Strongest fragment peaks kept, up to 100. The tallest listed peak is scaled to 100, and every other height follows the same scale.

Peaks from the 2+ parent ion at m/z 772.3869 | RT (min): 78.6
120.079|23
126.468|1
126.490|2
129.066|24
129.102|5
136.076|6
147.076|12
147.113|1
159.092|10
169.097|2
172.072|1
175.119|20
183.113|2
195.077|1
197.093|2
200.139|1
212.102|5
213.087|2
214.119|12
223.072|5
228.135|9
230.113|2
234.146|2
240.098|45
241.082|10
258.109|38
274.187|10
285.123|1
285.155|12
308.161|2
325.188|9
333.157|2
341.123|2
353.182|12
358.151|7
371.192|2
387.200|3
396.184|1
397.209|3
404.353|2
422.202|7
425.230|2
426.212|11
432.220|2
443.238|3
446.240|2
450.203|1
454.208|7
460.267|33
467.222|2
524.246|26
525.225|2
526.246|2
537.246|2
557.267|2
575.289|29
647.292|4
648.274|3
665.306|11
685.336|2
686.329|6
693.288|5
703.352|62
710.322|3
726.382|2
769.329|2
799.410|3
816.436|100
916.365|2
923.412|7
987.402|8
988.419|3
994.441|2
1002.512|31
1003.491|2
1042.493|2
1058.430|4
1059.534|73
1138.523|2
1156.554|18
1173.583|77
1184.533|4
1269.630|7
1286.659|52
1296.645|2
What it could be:
  EQLNGWLQDWVR (secure, 99%)
PTMs: none
Precursor mass error: +0.9 ppm
Bond coverage: 10 of 11
Protein: EDC4-like protein pdc1 beta-propeller domain-containing protein (SMACR_04128, A0A8S8ZG54)
Precursor neutral mass: 1542.759 Da
Stretches of unproven order: E1-Q2
Ion assignments: 159.092 = imm(W) | 172.072 = NG internal | 175.119 = y1 | 200.139 = LN-28 internal | 228.135 = LN internal | 230.113 = a2 | 240.098 = b2-18 | 241.082 = b2-17 | 258.109 = b2 | 274.187 = y2 | 285.155 = LNG internal | 353.182 = b3-18 | 358.151 = NGW internal | 371.192 = b3 | 443.238 = y3-17 | 460.267 = y3 | 467.222 = b4-18 | 524.246 = b5-18 | 525.225 = b5-17 | 575.289 = y4 | 685.336 = y5-18 | 686.329 = y5-17 | 703.352 = y5 | 710.322 = b6-18 | 799.410 = y6-17 | 816.436 = y6 | 1002.512 = y7 | 1059.534 = y8 | 1156.554 = y9-17 | 1173.583 = y9 | 1269.630 = y10-17 | 1286.659 = y10

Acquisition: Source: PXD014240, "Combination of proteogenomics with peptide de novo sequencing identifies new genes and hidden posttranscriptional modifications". The sample originates from Sordaria macrospora. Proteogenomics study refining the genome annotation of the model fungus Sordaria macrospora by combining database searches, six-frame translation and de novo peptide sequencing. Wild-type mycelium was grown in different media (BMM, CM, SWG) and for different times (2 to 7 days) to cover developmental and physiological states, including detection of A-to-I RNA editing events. Sample conditions: strain: R19027 (wild type); genotype: wild type; genome: PRJNA391581; material: mycelium; time: 7 days; medium: BMM liquid medium; method: trypsin digestion, pH 8. The digest was prepared with trypsin.